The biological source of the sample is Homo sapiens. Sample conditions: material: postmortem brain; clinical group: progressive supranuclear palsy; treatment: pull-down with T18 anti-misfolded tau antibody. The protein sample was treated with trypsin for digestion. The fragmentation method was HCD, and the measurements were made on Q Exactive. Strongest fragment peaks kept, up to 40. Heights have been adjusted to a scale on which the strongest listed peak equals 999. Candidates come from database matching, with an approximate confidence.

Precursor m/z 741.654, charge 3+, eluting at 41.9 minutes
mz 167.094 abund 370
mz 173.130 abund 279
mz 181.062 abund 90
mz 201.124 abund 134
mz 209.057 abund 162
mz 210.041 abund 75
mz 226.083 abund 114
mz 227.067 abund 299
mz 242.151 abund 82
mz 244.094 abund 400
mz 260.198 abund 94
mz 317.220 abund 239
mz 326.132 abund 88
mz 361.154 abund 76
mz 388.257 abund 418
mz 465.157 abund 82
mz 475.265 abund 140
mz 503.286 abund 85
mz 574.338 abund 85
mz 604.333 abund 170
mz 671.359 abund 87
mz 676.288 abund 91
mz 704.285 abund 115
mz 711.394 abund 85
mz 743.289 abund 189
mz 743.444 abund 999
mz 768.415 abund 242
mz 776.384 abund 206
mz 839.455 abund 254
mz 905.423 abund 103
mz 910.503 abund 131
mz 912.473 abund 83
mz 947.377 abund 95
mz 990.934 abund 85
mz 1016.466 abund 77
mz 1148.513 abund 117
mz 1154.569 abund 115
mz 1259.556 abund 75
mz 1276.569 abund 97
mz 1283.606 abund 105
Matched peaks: 260.198 is y2 | 317.220 is y3 | 388.257 is y4 | 503.286 is y5 | 604.333 is y6 | 776.384 is y8 | 905.423 is y9 | 1148.513 is y11 | 1276.569 is y12 | 244.094 is b2 | 947.377 is b8 | 1016.466 is y10-NH3 | 1259.556 is y12-NH3 | 226.083 is b2-H2O | 227.067 is b2-NH3 | 242.151 is AGL internal
ID: DQGGYTMH[Carbamidomethyl]QDQEGDTDAGLK [low] or DQGGYTM[Carbamidomethyl]HQDQEGDTDAGLK [very low]
Measured neutral mass: 2221.940 Da